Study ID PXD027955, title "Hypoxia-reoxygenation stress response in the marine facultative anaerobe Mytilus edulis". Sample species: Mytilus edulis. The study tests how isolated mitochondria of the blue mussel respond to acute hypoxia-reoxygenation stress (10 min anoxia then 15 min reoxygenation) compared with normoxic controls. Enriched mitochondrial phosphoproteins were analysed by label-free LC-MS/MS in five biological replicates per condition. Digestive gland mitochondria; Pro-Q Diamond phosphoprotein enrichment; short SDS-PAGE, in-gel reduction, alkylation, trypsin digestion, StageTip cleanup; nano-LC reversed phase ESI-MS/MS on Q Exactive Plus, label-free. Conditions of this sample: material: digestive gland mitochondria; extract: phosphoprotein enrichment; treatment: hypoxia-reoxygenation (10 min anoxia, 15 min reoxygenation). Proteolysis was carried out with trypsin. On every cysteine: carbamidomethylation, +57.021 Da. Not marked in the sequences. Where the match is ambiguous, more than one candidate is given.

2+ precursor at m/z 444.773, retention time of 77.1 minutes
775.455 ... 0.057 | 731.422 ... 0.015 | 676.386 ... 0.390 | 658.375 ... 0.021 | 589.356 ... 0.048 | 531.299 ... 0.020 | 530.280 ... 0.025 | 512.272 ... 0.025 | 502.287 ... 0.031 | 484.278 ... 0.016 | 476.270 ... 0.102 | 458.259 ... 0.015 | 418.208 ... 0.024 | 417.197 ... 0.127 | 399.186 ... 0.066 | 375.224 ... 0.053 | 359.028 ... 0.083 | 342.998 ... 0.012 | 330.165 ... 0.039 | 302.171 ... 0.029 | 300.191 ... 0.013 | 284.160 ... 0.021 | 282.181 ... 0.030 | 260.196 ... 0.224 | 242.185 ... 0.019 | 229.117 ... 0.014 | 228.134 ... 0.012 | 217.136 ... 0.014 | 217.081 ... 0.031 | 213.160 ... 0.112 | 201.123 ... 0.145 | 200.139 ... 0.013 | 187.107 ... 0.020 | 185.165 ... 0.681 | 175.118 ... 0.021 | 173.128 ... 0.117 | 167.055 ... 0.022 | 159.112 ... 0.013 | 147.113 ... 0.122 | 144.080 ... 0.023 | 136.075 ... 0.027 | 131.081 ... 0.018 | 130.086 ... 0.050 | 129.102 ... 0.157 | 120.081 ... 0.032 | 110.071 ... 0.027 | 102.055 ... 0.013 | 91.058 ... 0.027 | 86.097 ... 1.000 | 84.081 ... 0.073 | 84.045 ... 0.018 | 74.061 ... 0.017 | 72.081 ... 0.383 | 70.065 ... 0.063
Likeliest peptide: LVSLTDLK
Conf.: near certain
Mods: none; Elemental formula: C40H73N9O13; Intensity explained: 86%; Cleavages seen: 7 of 7; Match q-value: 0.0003; Neutral mass: 887.531 Da
Peaks accounted for: 147.113 y1, 260.196 y2, 375.224 y3, 476.270 y4, 589.356 y5, 676.386 y6, 775.455 y7, 213.160 b2, 300.191 b3, 129.102 y1-18, 130.086 y1-17, 242.185 y2-18, 458.259 y4-18, 658.375 y6-18, 282.181 b3-18, 185.165 a2, 159.112 internal VS-28, 173.128 internal SL-28, 187.107 internal VS, 201.123 internal SL, 217.081 internal TD, 229.117 internal DL, 284.160 internal SLT-18, 302.171 internal SLT, 330.165 internal LTD, 417.197 internal SLTD, 72.081 immonium V, 74.061 immonium T, 84.081 immonium K-17, 86.097 immonium L/I